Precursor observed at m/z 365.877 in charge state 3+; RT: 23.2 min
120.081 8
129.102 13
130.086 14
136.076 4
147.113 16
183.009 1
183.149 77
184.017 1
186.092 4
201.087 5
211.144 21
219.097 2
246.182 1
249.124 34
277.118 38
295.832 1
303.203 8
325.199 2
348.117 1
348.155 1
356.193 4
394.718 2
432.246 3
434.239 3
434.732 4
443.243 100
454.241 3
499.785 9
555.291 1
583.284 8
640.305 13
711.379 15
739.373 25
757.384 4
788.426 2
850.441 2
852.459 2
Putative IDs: {"PLPARQ[Deamidated]EGVK": "99%"}
PTMs: deamidation on Q6 | Calculated monoisotopic mass: 1094.6084 Da | Share of listed intensity explained: 66% | Source protein: Sorting nexin-15 (SNX15, Q9NRS6) | Protein's organism: Homo sapiens | Order not shown by the fragments: A4-Q6
Fragment matches: 129.10: y1-H2O | 130.09: y1-NH3 | 147.11: y1 | 183.15: a2 | 211.14: b2 | 246.18: y2 | 295.83: y8³⁺ | 303.20: y3 | 325.20: internal-PAR | 394.72: y7²⁺ | 432.25: y4 | 434.24: y8-H2O²⁺ | 434.73: y8-NH3²⁺ | 443.24: y8²⁺ | 454.24: internal-PARQ[Deamidated] | 499.79: y9²⁺ | 583.28: internal-PARQ[Deamidated]E | 640.31: internal-PARQ[Deamidated]EG | 788.43: y7 | 850.44: b8

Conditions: Sample source (organism): Homo sapiens. The technique used to fragment the peptides was HCD.